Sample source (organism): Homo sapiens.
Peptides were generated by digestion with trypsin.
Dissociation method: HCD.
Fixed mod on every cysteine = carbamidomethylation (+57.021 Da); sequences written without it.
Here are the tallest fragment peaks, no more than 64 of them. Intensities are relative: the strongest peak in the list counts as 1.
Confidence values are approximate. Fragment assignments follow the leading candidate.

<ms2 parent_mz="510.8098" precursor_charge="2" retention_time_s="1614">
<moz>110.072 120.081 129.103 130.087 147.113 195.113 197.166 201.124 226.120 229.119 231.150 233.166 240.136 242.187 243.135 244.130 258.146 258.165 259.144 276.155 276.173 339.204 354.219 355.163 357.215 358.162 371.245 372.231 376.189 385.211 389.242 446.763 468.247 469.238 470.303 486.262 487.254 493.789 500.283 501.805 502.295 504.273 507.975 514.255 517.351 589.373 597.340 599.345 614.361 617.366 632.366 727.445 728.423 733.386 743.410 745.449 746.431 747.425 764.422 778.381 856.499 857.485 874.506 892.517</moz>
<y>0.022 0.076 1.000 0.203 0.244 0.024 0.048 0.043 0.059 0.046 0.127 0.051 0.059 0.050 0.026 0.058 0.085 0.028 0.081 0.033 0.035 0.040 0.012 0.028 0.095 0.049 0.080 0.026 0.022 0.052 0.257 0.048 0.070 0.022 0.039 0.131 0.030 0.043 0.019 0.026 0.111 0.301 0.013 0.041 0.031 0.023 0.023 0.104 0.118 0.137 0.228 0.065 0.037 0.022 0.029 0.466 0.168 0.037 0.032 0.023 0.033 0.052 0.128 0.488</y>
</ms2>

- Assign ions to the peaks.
  147.11	y1 +K
276.16	y2 +E
389.24	y3 +L
504.27	y4 +D
892.52	y7 +FLK
446.76	y7²⁺
276.17	b2 +KF
517.35	b4 +LK
874.51	b7 +DLE
129.10	y1-H2O
130.09	y1-NH3
258.15	y2-H2O
486.26	y4-H2O
258.17	b2-H2O
259.14	b2-NH3
371.25	b3-H2O
372.23	b3-NH3
614.36	b5-H2O
727.45	b6-H2O
856.50	b7-H2O
857.49	b7-NH3
501.81	parent-H2O²⁺
502.30	parent-NH3²⁺
201.12	int. DL-CO
229.12	int. DL
242.19	int. LK
243.14	int. LE
244.13	int. KD
357.22	int. LKD
358.16	int. DLE
470.30	int. LKDL
120.08	immonium F

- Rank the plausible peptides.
  1. KFLKDLEK, probability 0.99

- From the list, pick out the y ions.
  y1, y2, y3, y4 and y7.

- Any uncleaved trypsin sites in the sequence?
  2; cleavage was missed after K1 and K4.